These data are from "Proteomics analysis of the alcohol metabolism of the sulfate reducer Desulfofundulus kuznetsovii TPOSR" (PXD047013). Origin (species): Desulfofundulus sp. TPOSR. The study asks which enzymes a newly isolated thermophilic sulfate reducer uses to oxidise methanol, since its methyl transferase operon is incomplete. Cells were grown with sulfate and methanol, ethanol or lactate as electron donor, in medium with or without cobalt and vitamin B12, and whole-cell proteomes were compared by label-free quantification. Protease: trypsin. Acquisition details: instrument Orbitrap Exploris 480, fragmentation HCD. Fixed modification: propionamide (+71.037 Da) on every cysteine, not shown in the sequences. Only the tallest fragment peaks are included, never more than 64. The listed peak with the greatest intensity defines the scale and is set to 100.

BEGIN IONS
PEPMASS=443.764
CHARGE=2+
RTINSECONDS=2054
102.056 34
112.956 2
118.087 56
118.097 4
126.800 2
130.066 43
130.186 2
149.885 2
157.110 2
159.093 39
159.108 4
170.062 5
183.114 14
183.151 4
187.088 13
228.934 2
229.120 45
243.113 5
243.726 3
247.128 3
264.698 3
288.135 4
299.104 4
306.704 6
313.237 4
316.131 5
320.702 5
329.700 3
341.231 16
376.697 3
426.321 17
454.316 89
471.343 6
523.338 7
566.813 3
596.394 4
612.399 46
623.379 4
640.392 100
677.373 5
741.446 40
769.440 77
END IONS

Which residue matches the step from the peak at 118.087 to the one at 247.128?
Peak-to-peak difference 129.041; matches glutamate (E), residue mass 129.043.

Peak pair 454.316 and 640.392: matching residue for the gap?
For a gap of 186.076, the match is tryptophan (W), with residue mass 186.079.

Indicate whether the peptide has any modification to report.
The answer is no.

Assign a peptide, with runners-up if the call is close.
RAILWEV - highly likely, 90%

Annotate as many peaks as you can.
640.392	b5
454.316	b4
769.440	b6
118.087	y1
612.399	a5
229.120	y2-H2O
741.446	a6
159.093	immonium W
102.056	immonium E
426.321	a4
341.231	b3
320.702	b5²⁺
316.131	int. WE
313.237	a3
288.135	int. WE-CO
247.128	y2